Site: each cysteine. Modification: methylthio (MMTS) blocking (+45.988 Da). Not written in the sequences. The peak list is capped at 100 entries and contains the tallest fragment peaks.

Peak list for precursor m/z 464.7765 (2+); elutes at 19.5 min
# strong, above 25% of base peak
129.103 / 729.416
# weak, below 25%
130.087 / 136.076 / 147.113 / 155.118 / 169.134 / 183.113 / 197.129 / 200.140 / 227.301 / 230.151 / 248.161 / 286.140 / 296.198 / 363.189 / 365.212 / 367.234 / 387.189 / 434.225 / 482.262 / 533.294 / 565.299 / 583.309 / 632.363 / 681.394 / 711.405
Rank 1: AKPVVADTK [near certain]
Chemical formula: C41H73N11O13
Theoretical neutral mass: 927.5389 Da
Error: -0.5 ppm
Cleavages seen: 7 of 8
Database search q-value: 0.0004
Precursor neutral mass: 927.538 Da
Order taken from the database: A1-K2
Fragment matches:
147.113  y1 +K
248.161  y2 +T
363.189  y3 +D
434.225  y4 +A
533.294  y5 +V
632.363  y6 +V
729.416  y7 +P
365.212  y7++
200.140  b2 +AK
681.394  b7
129.103  y1-H2O
130.087  y1-NH3
230.151  y2-H2O
711.405  y7-H2O
183.113  b2-NH3
169.134  int. PV-CO
197.129  int. PV
286.140  int. VAD
296.198  int. PVV
367.234  int. PVVA
387.189  int. VADT
482.262  int. PVVAD
583.309  int. PVVADT

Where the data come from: The sample was taken from Arabidopsis thaliana. Sample conditions: strain: Col-0; material: seedlings, 7-day-old; extract: streptavidin pull-down of biotinylated proteins, on-bead trypsin digest. Peptides were generated by digestion with trypsin. Which instrument and fragmentation? Orbitrap Exploris 480 and HCD.